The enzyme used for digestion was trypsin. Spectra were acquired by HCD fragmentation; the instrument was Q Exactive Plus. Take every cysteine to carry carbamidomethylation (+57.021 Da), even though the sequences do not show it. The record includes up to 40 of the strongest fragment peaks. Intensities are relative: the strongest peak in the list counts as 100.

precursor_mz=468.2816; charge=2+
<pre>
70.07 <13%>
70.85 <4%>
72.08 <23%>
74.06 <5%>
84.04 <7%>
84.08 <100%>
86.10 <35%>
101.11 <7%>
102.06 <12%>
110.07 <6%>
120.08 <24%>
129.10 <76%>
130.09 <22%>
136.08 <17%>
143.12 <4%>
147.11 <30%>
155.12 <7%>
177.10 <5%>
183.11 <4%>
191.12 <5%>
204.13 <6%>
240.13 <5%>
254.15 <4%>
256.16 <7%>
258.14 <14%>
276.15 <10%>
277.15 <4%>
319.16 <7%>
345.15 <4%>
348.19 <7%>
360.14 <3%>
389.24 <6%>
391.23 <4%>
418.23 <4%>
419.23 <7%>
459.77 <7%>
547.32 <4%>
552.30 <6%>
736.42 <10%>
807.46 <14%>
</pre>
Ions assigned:
147.11  y1 +K
276.15  y2 +E
389.24  y3 +I
552.30  y4 +Y
736.42  y6 +AL
807.46  y7 +A
547.32  b5
129.10  y1-H2O
130.09  y1-NH3
258.14  y2-H2O
183.11  b2-NH3
254.15  b3-NH3
101.11  a1
459.77  p-NH3++
256.16  internal AAL
348.19  internal ALY
419.23  internal AALY
84.04  imm E-H2O
84.08  imm K-NH3
86.10  imm L/I
102.06  imm E
136.08  imm Y
Proposed peptide: KAALYIEK (confidence 99%)
Modified residues: none | Precursor mass error: -0.1 ppm | Bonds covered: 6 of 7 | Neutral mass: 934.549 Da | Stretches of unproven order: A3-L4